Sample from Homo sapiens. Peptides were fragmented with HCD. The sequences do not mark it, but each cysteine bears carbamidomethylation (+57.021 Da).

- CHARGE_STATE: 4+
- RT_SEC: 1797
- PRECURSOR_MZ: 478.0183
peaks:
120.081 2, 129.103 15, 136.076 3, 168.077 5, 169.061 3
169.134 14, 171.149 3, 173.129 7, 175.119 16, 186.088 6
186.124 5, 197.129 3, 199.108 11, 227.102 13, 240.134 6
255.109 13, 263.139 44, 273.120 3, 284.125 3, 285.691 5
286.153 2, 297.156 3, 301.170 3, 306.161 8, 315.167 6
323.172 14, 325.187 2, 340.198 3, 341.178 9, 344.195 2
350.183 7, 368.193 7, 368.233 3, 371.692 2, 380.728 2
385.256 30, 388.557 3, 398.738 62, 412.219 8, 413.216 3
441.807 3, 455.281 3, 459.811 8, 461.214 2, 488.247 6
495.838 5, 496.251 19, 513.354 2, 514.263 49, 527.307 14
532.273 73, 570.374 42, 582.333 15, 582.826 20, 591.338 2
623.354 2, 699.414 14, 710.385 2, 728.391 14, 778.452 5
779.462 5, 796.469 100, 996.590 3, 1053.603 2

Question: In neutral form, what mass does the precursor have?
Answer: Mass (neutral) 1908.044 Da, computed as (m/z − 1.00728) × 4.

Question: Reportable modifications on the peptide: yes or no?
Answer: No modifications to list.

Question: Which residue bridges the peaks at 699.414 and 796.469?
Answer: The gap equals 97.055 and corresponds to proline (P), which has a residue mass of 97.053.

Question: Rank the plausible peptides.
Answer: KGSASTPVQGSIPEGKPLR
Estimated probability: 0.99

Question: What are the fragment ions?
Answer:
175.119	y_1+
385.256	y_3+
513.354	y_4+
570.374	y_5+
285.691	y_5++
699.414	y_6+
796.469	y_7+
398.738	y_7++
455.281	y_8++
996.590	y_9+
1053.603	y_10+
527.307	y_10++
591.338	y_11++
186.124	b_2+
344.195	b_4+
532.273	b_6+
315.167	b_7++
728.391	b_8+
368.233	y_3-NH3+
778.452	y_7-H2O+
582.333	y_11-H2O++
582.826	y_11-NH3++
413.216	b_5-H2O+
514.263	b_6-H2O+
306.161	b_7-H2O++
710.385	b_8-H2O+
169.134	PV-CO internal
186.088	QG internal
197.129	PV internal
199.108	TP internal
227.102	PE internal
255.109	QGS-H2O internal
273.120	QGS internal
284.125	PEG internal
325.187	PVQ internal
412.219	PEGK internal

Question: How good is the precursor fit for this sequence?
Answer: By calculation the m/z is 478.0180, which means an error of +0.6 ppm.

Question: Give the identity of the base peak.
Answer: mz=796.469; ion=y_7+; description=the last 7 residues (PEGKPLR), charge 1+

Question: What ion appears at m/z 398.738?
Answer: Peak m/z 398.738 -> y_7++: the last 7 residues (PEGKPLR), charge 2+.

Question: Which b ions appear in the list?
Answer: b2, b4, b6, b7 and b8.